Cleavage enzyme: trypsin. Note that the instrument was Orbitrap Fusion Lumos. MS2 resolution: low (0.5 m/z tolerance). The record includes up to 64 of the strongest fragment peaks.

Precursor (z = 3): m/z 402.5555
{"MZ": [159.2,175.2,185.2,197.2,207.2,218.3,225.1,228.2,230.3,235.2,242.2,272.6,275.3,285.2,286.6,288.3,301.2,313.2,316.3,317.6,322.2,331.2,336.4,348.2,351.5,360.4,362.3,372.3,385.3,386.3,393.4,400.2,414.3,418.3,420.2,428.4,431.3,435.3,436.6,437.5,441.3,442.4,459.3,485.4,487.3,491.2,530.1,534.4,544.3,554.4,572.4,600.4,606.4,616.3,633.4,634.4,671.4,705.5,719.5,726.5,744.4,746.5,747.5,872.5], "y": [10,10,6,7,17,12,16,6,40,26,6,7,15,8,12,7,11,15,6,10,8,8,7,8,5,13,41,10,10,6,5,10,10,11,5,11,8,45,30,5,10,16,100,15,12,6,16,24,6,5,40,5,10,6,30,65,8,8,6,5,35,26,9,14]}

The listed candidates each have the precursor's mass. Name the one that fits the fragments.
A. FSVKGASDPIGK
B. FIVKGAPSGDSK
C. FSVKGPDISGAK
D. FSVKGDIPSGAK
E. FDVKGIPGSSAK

D. How many b and y ions does each candidate match? 11 for A, 5 for B, 10 for C, 16 for D and 4 for E.

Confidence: almost certain
Ions assigned: 207.2 [a2], 218.3 [y2], 230.3 [y5++], 235.2 [b2], 275.3 [y3], 286.6 [y6++], 316.3 [b3-H2O], 317.6 [b6++], 362.3 [y4], 436.6 [y9++], 441.3 [y5-H2O], 459.3 [y5], 530.1 [y11++], 554.4 [y6-H2O], 572.4 [y6], 616.3 [b6-H2O], 634.4 [b6], 744.4 [y8], 872.5 [y9]